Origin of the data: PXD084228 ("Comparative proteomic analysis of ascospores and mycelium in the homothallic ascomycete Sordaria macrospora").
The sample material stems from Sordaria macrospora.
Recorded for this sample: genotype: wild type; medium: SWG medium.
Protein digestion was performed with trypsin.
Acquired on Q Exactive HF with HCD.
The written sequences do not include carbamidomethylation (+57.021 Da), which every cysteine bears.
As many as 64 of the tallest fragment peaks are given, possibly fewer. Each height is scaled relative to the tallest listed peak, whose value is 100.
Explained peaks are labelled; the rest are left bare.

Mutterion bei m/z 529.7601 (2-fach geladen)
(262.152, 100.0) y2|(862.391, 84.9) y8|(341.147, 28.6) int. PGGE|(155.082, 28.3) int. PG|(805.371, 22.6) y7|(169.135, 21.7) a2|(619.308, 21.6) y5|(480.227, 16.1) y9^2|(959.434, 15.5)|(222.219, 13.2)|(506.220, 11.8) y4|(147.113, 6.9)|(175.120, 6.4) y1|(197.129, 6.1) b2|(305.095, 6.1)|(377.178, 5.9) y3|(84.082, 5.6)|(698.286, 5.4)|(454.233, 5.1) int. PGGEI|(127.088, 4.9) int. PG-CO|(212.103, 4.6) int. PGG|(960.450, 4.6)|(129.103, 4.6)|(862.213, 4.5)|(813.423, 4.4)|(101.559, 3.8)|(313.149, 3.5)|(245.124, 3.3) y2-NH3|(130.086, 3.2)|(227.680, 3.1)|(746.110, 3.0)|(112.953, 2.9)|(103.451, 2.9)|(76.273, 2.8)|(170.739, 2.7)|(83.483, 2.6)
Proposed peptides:
1. VPGGEIEDSR (near certain)
Formula: C43H71N13O18
Theoretical neutral mass: 1057.5040 Da
Share of listed intensity explained: 79%
Bond coverage: 8 of 9
From protein: T-complex protein 1 subunit gamma (SMACR_02519, A0A8S8ZL63)
Residues: 204-213
Neutral mass: 1057.506 Da